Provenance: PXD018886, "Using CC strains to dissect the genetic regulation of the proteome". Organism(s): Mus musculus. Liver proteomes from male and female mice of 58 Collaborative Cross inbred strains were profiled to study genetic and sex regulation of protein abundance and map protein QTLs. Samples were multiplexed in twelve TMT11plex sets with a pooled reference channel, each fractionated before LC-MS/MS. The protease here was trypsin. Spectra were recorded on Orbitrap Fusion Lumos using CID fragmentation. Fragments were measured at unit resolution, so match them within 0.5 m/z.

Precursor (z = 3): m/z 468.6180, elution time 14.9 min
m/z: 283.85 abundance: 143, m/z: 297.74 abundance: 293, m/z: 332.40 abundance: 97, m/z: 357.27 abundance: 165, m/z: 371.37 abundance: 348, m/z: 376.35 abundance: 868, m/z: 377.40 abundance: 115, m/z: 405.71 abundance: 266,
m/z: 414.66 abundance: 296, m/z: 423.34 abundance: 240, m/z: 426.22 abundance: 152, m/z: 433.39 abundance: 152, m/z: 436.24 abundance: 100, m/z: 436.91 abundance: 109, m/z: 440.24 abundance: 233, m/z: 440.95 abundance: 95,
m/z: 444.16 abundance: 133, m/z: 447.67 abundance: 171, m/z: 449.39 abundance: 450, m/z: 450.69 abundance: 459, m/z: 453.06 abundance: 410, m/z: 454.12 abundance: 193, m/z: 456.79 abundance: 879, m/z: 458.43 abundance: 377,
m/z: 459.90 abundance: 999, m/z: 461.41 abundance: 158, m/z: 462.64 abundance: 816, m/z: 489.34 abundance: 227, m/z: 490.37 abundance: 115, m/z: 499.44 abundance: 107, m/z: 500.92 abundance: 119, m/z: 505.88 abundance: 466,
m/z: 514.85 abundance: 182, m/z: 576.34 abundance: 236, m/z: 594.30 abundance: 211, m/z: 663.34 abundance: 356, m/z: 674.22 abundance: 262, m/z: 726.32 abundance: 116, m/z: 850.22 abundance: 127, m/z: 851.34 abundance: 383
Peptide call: (tmt)-HNLFSSIK(tmt) [confident, 99%]
Precursor error: -1.2 ppm
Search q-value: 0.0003
Protein's organism: Mus musculus
Order not fixed by the main ion series: H1-L3
Peak identities: 297.74 (b3++), 332.40 (y4++), 371.37 (b4++), 376.35 (y1), 377.40 (y1 isotope), 405.71 (y5++ or b5-H2O++), 414.66 (b5++), 449.39 (b6-H2O++), 458.43 (b6++), 489.34 (y2), 505.88 (b7-H2O++), 514.85 (b7++), 576.34 (y3), 594.30 (b3), 663.34 (y4)